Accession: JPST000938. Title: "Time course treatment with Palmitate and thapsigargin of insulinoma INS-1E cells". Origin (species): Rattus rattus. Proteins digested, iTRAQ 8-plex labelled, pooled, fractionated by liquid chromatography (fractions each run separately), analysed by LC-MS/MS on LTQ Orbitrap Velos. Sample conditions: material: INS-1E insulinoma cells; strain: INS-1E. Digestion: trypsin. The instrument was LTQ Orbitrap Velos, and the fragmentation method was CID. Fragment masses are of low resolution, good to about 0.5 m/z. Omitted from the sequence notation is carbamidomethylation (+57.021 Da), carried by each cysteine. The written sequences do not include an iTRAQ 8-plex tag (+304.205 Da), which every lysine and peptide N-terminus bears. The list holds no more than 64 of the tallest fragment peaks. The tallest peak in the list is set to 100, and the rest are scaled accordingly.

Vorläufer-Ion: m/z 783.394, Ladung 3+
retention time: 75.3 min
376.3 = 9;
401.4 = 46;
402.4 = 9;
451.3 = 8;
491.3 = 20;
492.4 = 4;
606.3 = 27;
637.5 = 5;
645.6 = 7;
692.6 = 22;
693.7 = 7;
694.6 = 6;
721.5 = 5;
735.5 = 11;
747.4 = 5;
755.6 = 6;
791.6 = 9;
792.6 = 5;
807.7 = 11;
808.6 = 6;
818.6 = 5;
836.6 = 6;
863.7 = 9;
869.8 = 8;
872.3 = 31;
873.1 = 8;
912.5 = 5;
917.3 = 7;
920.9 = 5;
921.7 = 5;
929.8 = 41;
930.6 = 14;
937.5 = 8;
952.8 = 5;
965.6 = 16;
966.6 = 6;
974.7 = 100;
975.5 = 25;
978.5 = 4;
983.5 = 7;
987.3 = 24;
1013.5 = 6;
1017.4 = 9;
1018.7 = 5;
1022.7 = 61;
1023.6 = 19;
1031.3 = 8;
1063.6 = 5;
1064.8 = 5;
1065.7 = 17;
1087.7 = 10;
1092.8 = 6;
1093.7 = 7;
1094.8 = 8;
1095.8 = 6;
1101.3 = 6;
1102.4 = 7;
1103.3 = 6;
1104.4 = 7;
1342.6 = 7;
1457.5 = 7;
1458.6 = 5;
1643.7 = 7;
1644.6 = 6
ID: ADDETETTFSRFQDLLR (99%)
Modifications: only the fixed ones
Explained intensity: 55%
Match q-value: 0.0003
Precursor neutral mass: 2347.160 Da
Residues whose order the peaks leave open: T7-R11, F12-Q13
Fragment ions:
376.3	b1+
401.4	y3+
402.4	y3+ iso1
491.3	b2+
492.4	b2+ iso1
606.3	b3+
692.6	y11++ or b10-H2O++
735.5	b4+
791.6	y6+
792.6	y6+ iso1
807.7	y13++
818.6	b5-H2O+
836.6	b5+
872.3	y14++
917.3	b13++
929.8	y15++
937.5	a6+
965.6	b6+
966.6	b6+ iso1
974.7	b14++
987.3	y16++
1031.3	b15++
1087.7	b16++